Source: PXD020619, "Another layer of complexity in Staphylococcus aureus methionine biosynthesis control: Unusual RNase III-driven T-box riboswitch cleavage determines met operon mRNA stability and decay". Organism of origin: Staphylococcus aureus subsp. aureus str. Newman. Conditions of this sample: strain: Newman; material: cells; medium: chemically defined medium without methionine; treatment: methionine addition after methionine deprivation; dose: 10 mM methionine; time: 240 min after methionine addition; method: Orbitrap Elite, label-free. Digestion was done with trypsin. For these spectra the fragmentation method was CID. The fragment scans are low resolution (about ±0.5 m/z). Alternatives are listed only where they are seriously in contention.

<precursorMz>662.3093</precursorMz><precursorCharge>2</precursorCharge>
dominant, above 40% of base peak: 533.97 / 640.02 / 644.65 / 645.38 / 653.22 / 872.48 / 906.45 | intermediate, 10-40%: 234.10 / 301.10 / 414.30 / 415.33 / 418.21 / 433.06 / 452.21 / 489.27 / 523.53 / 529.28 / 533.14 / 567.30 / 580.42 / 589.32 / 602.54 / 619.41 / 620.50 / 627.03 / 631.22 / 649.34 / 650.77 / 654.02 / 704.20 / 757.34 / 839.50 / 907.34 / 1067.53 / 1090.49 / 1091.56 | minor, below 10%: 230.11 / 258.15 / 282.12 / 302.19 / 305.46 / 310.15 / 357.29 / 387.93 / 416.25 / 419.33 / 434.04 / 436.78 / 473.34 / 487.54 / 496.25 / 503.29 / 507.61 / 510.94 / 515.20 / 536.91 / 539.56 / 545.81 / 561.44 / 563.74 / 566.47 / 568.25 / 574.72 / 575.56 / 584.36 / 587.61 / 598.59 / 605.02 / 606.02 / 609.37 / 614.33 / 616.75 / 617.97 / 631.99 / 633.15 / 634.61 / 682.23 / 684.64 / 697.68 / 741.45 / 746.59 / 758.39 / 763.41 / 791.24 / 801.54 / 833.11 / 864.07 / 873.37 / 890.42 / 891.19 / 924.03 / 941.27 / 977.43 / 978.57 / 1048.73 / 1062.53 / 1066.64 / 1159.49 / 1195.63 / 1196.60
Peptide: AWH(+57.02)DHSDAISK, probability 0.90
Elemental formula: C57H82N18O19
Theoretical neutral mass: 1322.6004 Da
Bonds covered: 10 of 10
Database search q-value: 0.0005
From protein: Alkyl hydroperoxide reductase C (ahpC, P0A0B5)
Residues: 83-93
Species: Staphylococcus aureus
Ion assignments: y2 (234.10), y4 (418.21), y5 (533.14), y6 (620.50), y7 (757.34), y8 (872.48), y9 (1066.64), y9++ (533.97), y10++ (627.03), b2 (258.15), b3 (452.21), b4 (567.30), b5 (704.20), b6 (791.24), b7 (906.45), b8 (977.43), b8++ (489.27), b9 (1090.49), b9++ (545.81), b10++ (589.32), y5-H2O (515.20), b10-H2O (1159.49), a2 (230.11), p-H2O++ (653.22), y4 13C (419.33), b4 13C (568.25), y7 13C (758.39), y8 13C (873.37), b7 13C (907.34), b9 13C (1091.56)